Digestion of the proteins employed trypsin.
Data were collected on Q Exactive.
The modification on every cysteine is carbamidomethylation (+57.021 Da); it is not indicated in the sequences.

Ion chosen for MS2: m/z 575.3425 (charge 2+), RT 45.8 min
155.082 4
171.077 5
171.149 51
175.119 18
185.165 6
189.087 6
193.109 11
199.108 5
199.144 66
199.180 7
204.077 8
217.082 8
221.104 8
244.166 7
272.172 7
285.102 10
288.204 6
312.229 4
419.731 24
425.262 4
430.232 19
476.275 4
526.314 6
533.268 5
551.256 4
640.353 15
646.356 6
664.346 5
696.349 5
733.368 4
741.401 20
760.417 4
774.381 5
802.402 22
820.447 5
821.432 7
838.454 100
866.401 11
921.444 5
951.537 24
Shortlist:
#1 VVLPTNTHLR (99%)
Theoretical neutral mass: 1148.6666 Da; Mass error: +3.4 ppm; Share of listed intensity explained: 68%; Bond coverage: 8 of 9; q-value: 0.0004; Order not shown by the fragments: none
Peaks accounted for: y1 +R (175.119), y2 +L (288.204), y3 +H (425.262), y4 +T (526.314), y5 +N (640.353), y6 +T (741.401), y7 +P (838.454), y7²⁺ (419.731), y8 +L (951.537), y8²⁺ (476.275), b2 +VV (199.144), b3 +L (312.229), y7-H2O (820.447), y7-NH3 (821.432), a2 (171.149), int(PT) (199.108), int(PTNTH) (551.256), int(PTNTHL) (664.346)